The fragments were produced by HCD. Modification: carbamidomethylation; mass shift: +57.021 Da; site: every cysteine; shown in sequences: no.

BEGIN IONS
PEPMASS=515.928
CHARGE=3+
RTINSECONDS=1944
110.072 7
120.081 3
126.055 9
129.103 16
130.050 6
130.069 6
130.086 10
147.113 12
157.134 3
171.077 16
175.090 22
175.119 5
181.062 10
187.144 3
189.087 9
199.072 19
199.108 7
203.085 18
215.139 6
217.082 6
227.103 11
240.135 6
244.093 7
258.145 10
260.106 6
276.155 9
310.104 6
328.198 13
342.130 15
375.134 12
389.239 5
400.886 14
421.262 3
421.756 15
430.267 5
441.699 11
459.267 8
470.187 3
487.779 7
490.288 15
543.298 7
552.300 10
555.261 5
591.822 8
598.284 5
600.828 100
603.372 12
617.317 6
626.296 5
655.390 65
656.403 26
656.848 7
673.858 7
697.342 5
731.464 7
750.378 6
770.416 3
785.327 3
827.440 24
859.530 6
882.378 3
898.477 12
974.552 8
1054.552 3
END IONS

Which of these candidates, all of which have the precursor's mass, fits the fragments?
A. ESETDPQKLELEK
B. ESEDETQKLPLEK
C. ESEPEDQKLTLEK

ESEPEDQKLTLEK (C).

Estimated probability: 99%
Ions assigned: y1-H2O at 129.103; y2-NH3²⁺ at 130.069; y1-NH3 at 130.086; y1 at 147.113; int(LT-CO) at 187.144; a2 at 189.087; b2-H2O at 199.072; int(EP-CO) at 199.108; int(LT) at 215.139; b2 at 217.082; int(EP) at 227.103; int(DQ) at 244.093; y2-H2O at 258.145; y2 at 276.155; int(PED) at 342.130; y3 at 389.239; y10³⁺ at 400.886; y7-H2O²⁺ at 421.262; y7-NH3²⁺ at 421.756; y7²⁺ at 430.267; int(PEDQ) at 470.187; y8²⁺ at 487.779; y4 at 490.288; y9-H2O²⁺ at 543.298; y9²⁺ at 552.300; y10-H2O²⁺ at 591.822; int(PEDQK) at 598.284; y10²⁺ at 600.828; y5 at 603.372; y6 at 731.464; y7 at 859.530; y8 at 974.552